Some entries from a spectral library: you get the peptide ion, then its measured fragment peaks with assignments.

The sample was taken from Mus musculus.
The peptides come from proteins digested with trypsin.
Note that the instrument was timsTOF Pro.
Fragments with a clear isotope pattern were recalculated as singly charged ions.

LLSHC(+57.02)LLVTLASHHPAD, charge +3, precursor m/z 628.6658
m/z: 576.2502; Int: 1 "y5"
m/z: 622.6627; Int: 2 "precursor-18(3+)"
m/z: 663.2848; Int: 3 "y6"
m/z: 724.3815; Int: 2 "b6"
m/z: 734.3200; Int: 6 "y7"
m/z: 837.4647; Int: 1 "b7"
m/z: 838.4662; Int: 2
m/z: 847.4055; Int: 2 "y8"
m/z: 936.5342; Int: 2 "b8"
m/z: 948.4527; Int: 6 "y9"
m/z: 1019.5759; Int: 3 "b9-18"
m/z: 1037.5858; Int: 2 "b9"
m/z: 1570.7797; Int: 2 "y14"
m/z: 1582.8512; Int: 3 "b14"
m/z: 1657.8124; Int: 10 "y15"
m/z: 1722.9492; Int: 1 "a16"
m/z: 1750.9464; Int: 2 "b16"
m/z: 1770.8990; Int: 2 "y16"
m/z: 1866.9718; Int: 3
m/z: 1883.9834; Int: 100 "precursor"
Match confidence: 99%